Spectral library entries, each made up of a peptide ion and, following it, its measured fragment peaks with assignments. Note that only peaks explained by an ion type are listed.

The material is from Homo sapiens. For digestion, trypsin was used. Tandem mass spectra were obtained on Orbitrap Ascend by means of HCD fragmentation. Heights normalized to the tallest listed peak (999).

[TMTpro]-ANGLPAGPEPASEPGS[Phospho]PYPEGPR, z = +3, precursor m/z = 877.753
(141.102 131) <internal PA-CO>
(155.081 58) <internal GP>
(169.097 124) <internal PA>
(175.119 29) <y1>
(199.108 50) <internal PE-CO>
(226.118 120) <internal PAG>
(227.102 144) <internal PE>
(238.118 55) <internal PAS-H2O>
(256.129 96) <internal PAS>
(272.172 31) <y2>
(284.124 91) <internal GPE>
(322.080 57) <internal PGS[Phospho]>
(324.155 42) <internal PEP>
(329.193 182) <y3>
(376.251 66) <b1>
(385.172 88) <internal EPAS>
(442.716 75) <y8-H3PO4^2>
(452.214 169) <internal PAGPE>
(490.295 68) <b2>
(519.754 34) <y10-H3PO4^2>
(538.262 28) <y5-NH3>
(547.316 307) <b3>
(555.288 306) <y5>
(568.742 97) <y10^2>
(632.405 251) <a4>
(660.400 999) <b4>
(711.837 35) <y14-H3PO4^2>
(712.337 42) <y14-H3PO4^2 13C>
(757.452 31) <b5>
(760.823 35) <y14^2>
(800.494 36) <a6>
(815.404 376) <y7>
(828.490 206) <b6>
(884.425 37) <y8-H3PO4>
(885.511 237) <b7>
(937.440 28) <y19-H3PO4^2>
(941.447 61) <y9-H3PO4>
(1038.499 484) <y10-H3PO4>
(1083.610 28) <a9>
(1111.606 195) <b9>
(1136.476 240) <y10>
(1167.543 38) <y11-H3PO4>
(1254.574 84) <y12-H3PO4>
(1325.611 29) <y13-H3PO4>
(1352.552 47) <y12>
(1422.665 183) <y14-H3PO4>
(1495.769 38) <b13>
(1496.774 41) <b13 13C>
(1520.644 69) <y14>
(1521.646 77) <y14 13C>
(1648.762 27) <y16-H3PO4>
Estimated probability: 99%